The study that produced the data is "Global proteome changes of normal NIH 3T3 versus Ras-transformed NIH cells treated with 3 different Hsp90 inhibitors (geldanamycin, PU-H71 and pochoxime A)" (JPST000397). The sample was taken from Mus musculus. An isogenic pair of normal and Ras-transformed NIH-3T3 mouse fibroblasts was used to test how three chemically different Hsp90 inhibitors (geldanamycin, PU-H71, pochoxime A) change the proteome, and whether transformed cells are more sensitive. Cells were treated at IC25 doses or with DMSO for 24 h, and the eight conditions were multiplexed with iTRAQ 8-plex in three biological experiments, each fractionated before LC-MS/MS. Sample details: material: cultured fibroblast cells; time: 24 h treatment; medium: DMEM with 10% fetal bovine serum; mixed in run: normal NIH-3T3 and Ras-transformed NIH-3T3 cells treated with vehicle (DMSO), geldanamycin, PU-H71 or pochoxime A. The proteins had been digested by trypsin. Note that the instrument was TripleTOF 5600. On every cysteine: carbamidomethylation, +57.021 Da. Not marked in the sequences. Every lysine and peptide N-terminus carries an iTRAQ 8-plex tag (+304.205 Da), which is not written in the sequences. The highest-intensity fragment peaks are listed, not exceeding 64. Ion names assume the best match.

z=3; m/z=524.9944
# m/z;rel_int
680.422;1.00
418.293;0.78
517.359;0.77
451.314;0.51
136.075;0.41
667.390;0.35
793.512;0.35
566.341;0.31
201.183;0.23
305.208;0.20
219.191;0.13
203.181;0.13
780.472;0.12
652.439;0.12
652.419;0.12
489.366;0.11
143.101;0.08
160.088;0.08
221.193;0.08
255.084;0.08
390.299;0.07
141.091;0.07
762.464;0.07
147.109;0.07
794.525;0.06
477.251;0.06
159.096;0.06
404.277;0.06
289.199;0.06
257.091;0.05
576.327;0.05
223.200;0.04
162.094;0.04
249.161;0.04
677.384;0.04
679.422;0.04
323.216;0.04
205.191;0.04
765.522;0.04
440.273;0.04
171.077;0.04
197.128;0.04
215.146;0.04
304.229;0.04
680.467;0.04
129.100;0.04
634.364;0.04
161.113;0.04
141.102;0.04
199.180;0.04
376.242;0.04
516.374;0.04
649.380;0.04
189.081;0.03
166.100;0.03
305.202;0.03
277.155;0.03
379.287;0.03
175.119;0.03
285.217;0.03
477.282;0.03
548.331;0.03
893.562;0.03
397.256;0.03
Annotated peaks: {"imm. Y": 136.075, "internal YL": 277.155, "whole tag": 305.208, "a1+": 390.299, "b1+": 418.293, "y1+": 451.314, "a2+": 489.366, "b2+": 517.359, "y2-H2O+": 548.331, "y2+": 566.341, "y3-H2O+": 649.380, "a3+": 652.439, "y3+": 667.390, "b3+": 680.422, "y4-H2O+": 762.464, "y4+": 780.472, "b4+": 793.512, "y5+": 893.562}
Best candidate: LVYLLTDK - 99%
PTMs: only the fixed ones
Molecular formula: C60[13C]14H125N15[15N]2O19
Theoretical neutral mass: 1571.9748 Da
Error: -8.5 ppm
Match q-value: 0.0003
Protein: Probable phospholipid-transporting ATPase IIB (Atp9b, P98195)
Location: 461-468
Taxon: Mus musculus
Neutral mass: 1571.961 Da
Stretches of unproven order: none